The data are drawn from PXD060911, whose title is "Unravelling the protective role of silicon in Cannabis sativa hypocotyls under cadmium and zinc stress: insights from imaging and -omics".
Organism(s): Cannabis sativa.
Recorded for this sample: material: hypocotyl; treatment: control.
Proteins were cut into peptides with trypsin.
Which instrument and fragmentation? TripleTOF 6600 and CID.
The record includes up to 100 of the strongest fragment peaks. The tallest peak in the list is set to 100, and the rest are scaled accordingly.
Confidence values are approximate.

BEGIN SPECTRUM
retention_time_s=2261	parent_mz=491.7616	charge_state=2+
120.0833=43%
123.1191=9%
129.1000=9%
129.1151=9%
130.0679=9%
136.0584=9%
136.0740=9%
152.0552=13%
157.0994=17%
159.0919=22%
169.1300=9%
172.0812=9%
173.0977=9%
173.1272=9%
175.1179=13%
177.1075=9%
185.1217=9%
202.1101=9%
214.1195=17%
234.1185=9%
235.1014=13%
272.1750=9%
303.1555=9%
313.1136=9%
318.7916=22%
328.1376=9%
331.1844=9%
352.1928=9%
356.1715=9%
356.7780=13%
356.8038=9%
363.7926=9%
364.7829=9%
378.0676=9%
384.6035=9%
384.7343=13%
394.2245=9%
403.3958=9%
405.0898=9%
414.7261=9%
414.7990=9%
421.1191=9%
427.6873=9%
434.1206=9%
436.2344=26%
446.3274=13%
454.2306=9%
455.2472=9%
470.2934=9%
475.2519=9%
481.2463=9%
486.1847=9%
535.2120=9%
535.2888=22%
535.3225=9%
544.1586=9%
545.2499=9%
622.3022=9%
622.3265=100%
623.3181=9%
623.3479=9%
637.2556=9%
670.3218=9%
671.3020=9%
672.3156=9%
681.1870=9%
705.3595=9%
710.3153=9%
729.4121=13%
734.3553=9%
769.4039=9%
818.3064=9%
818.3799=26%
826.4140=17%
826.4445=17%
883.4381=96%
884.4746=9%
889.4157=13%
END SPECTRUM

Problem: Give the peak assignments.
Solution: 120.0833 = immonium F, 129.1000 = a2+, 129.1151 = immonium R, 157.0994 = b2+, 175.1179 = y1+, 214.1195 = b3+, 303.1555 = y5-NH3++, 436.2344 = y3+, 481.2463 = internal FSVF, 535.2888 = y4+, 622.3265 = y5+, 769.4039 = y6+, 826.4140 = y7+, 883.4381 = y8+

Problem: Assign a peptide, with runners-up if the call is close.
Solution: VGGFSVFNR
Estimated probability: 99%

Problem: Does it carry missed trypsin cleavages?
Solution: It has none.